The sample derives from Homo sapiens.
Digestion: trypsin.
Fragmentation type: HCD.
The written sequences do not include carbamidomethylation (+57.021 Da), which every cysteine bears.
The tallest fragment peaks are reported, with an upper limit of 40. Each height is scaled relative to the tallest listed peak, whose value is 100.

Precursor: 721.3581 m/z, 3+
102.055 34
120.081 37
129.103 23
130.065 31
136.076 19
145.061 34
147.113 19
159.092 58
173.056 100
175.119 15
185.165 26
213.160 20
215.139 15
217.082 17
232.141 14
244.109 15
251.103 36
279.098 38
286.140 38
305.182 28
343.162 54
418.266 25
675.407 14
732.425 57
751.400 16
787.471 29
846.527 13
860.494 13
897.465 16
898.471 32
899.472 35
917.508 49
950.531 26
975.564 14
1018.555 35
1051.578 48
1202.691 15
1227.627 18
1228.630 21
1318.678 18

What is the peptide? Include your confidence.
{"[+43.0058]-EIGWTDVGGWTGQGGSILGTK": 0.99}

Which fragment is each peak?
102.055  imm(E)
129.103  y1-H2O
145.061  a1
147.113  y1
159.092  imm(W)
173.056  b1
217.082  internal TD
244.109  internal GW
286.140  b2
305.182  y3
343.162  b3
418.266  y4
675.407  y7
732.425  y8
917.508  y10
1018.555  y11
1318.678  y14

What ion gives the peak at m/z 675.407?
Ion: y7. m/z: 675.407. Corresponds to the last 7 residues (GSILGTK), charge 1+.